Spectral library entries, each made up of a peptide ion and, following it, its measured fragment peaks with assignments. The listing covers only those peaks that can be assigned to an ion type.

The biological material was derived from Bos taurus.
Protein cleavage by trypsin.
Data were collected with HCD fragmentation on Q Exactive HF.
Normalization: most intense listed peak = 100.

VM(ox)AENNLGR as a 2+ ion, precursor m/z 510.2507
• 773.391 100 y(7)
• 247.111 26 b(2)
• 702.355 23 y(6)
• 478.252 21 p-64^2
• 573.311 19 y(5)
• 428.719 14 y(8)-64^2
• 183.114 13 b(2)-64
• 460.715 9 y(8)^2
• 920.421 8 y(8)
• 232.141 8 y(2)
• 175.119 8 y(1)
• 856.427 6 y(8)-64
• 143.118 6 internal LG-28
• 318.148 5 b(3)
• 219.080 4 internal M(ox)A
• 191.085 4 internal M(ox)A-28
• 459.269 4 y(4)
• 756.365 4 y(7)-17
• 171.113 3 internal LG
• 684.341 3 y(6)-18
• 345.224 3 y(3)
Confidence: 99%

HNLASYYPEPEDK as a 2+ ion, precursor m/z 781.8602
• 488.235 100 y(4)
• 252.109 80 b(2)
• 714.335 74 y(6)
• 1311.606 42 y(11)
• 347.183 34 b(3)-18
• 1198.524 33 y(10)
• 147.113 32 y(1)
• 877.392 31 y(7)
• 262.140 30 y(2)
• 1075.487 29 b(9)
• 1425.650 27 y(12)
• 1127.494 26 y(9)
• 773.337 24 p-17^2
• 1040.468 22 y(8)
• 849.390 21 b(7)
• 365.188 21 b(3)
• 436.230 18 b(4)
Confidence: 99%